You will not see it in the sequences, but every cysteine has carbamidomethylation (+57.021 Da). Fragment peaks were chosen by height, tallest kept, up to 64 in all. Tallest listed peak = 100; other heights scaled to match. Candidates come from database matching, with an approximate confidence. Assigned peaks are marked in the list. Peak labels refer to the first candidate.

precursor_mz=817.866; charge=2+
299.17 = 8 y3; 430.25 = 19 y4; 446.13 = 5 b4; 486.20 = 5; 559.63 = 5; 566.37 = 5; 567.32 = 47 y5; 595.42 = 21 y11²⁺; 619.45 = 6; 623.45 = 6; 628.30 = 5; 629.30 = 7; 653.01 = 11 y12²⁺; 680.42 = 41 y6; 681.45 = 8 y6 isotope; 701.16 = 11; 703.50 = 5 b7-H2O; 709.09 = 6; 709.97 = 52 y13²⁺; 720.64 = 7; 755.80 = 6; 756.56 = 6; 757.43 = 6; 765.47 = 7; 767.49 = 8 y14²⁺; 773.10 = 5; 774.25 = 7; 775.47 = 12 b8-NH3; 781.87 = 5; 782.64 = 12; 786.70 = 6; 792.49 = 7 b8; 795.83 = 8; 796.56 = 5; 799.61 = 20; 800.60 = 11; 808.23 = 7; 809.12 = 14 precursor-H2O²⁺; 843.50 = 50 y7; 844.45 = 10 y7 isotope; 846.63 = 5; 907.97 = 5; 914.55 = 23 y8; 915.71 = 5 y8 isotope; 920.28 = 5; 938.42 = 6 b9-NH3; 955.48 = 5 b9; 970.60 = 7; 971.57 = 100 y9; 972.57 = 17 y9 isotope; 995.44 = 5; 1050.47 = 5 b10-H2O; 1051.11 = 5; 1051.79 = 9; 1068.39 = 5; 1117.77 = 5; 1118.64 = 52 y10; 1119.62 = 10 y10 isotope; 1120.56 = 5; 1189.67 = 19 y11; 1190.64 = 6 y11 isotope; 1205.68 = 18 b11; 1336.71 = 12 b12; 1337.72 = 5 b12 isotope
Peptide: TDNDAFGAYLHMGGR(+10)
Reliability: high
Lower-ranked matches: nothing close
Chemical formula: C63[13C]6H101N17[15N]4O23S
Monoisotopic mass: 1633.7183 Da
Explained intensity: 72%
Source protein: Elongation factor Ts (tsf, A6QGF7)
Position in protein: 148-162
Taxon: Staphylococcus aureus
Precursor neutral mass: 1633.717 Da
Stretches of unproven order: G13-R15

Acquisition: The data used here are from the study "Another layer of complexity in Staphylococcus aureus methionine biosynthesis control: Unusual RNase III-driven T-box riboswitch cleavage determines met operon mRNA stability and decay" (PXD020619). In terms of species, the sample is from Staphylococcus aureus subsp. aureus str. Newman. Proteolytic enzyme: trypsin. Fragment ions were generated by CID. Fragment m/z values are accurate only to about 0.5.